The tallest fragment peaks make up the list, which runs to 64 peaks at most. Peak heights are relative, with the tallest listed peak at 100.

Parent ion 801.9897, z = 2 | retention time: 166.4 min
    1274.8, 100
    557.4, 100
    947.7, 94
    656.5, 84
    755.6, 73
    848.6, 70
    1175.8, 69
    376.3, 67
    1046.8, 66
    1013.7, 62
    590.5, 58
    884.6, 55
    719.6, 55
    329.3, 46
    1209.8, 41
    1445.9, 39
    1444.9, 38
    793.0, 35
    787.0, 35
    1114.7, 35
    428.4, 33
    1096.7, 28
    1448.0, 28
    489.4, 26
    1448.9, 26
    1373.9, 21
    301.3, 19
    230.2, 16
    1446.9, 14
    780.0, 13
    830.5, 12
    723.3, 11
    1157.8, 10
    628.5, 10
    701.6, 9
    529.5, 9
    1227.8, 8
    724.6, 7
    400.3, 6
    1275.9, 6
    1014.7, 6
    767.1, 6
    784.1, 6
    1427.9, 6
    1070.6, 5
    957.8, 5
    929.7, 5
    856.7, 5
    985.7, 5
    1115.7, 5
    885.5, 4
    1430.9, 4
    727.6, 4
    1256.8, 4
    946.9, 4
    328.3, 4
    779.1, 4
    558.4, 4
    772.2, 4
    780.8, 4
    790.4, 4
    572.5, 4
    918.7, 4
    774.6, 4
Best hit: [+229.1629]-VVEVVEETIK[+229.1629]
Confidence in the match: 99%
Mods: a TMT 6/10/11-plex tag on the N-terminus and a TMT 6/10/11-plex tag on K10
Chemical formula: C67[13C]8H129N13[15N]2O22
Error: +0.2 ppm
Share of listed intensity explained: 81%
Backbone bonds with an ion: 9 of 9
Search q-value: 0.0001
Source protein: Threonylcarbamoyladenosine tRNA methylthiotransferase (CDKAL1, Q5VV42)
Organism: Homo sapiens
Order taken from the database: none
Assignments:
- y1, 376.3
- y2, 489.4
- y3, 590.5
- y4, 719.6
- y5, 848.6
- y6, 947.7
- y7, 1046.8
- y8, 1175.8
- y9, 1274.8
- b1, 329.3
- b2, 428.4
- b3, 557.4
- b4, 656.5
- b5, 755.6
- b6, 884.6
- b7, 1013.7
- b8, 1114.7
- b9, 1227.8
- y3-18, 572.5
- y4-18, 701.6
- y5-18, 830.5
- y6-18, 929.7
- y8-18, 1157.8
- y9-18, 1256.8
- b8-18, 1096.7
- b9-18, 1209.8
- a1, 301.3
- a2, 400.3
- a3, 529.5
- a4, 628.5
- a5, 727.6
- a6, 856.7
- a7, 985.7
- precursor-18^2, 793.0
- b3 iso1, 558.4
- b6 iso1, 885.5
- b7 iso1, 1014.7
- b8 iso1, 1115.7
- y9 iso1, 1275.9

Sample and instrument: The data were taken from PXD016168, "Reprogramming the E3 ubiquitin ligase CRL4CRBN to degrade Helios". Taxonomy: Homo sapiens. Protease for the digest: trypsin. Mass spectrometer: Orbitrap Fusion Lumos. Fragmentation method: CID. Fragment tolerance: 0.5 m/z.